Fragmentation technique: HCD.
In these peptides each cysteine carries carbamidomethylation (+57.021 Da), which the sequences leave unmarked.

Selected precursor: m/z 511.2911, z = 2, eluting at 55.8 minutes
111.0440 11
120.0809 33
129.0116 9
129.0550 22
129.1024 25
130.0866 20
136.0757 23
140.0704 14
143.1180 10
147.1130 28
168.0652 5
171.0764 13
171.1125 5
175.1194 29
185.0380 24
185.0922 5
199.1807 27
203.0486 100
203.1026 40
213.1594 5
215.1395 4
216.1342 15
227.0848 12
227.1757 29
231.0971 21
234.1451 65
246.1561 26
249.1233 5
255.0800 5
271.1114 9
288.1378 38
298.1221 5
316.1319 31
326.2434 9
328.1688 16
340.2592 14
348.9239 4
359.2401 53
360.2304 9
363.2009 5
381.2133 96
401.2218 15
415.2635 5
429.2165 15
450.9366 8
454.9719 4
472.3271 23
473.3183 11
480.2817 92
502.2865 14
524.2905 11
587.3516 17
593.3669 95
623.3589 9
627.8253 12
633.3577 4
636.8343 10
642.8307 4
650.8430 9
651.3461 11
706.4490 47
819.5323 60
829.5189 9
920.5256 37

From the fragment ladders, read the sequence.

For the precursor at m/z 511.2911 in charge state 2+, the neutral mass is 1020.568 Da.

The y ions, taken from the C-terminus, build up from water plus a proton (19.018):
y1 147.1130: +128.0952 = K
y2 234.1451: +87.0321 = S
y3 381.2133: +147.0682 = F
y4 480.2817: +99.0684 = V
y5 593.3669: +113.0852 = L/I
y6 706.4490: +113.0821 = L/I
y7 819.5323: +113.0833 = L/I
End of the y ladder to MH+: 202.04 = tentatively D + S, order unknown

b ions read from the N-terminal end; the starting point is a proton (1.007):
b 203.0486: +202.0413 = tentatively D + S, order unknown
b 316.1319: +113.0833 = L/I
b 429.2165: +113.0846 = L/I

These singly charged ions give only part of the sequence: [202.0413 Da]LLLVFSK. L = Leu or Ile.

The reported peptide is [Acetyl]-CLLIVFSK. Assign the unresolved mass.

The gap of 202.0413 is [Acetyl]-C[Carbamidomethyl], calculated 202.041.
Total: 1020.568 Da calculated, 1020.568 Da from the precursor.

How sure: firm
Marked peaks:
203.0486 b1
381.2133 y3
593.3669 y5
480.2817 y4
234.1451 y2
819.5323 y7
706.4490 y6
288.1378 a2
120.0809 F immonium
316.1319 b2
227.1757 int LL
147.1130 y1
199.1807 int LL-CO
129.1024 y1-H2O
130.0866 y1-NH3
429.2165 b3
216.1342 y2-H2O
401.2218 a3
340.2592 int LLI
502.2865 prec-H2O 2+
524.2905 b4-H2O
326.2434 int LIV
623.3589 b5-H2O
360.2304 int IVF
213.1594 int IV
298.1221 b2-H2O
363.2009 y3-H2O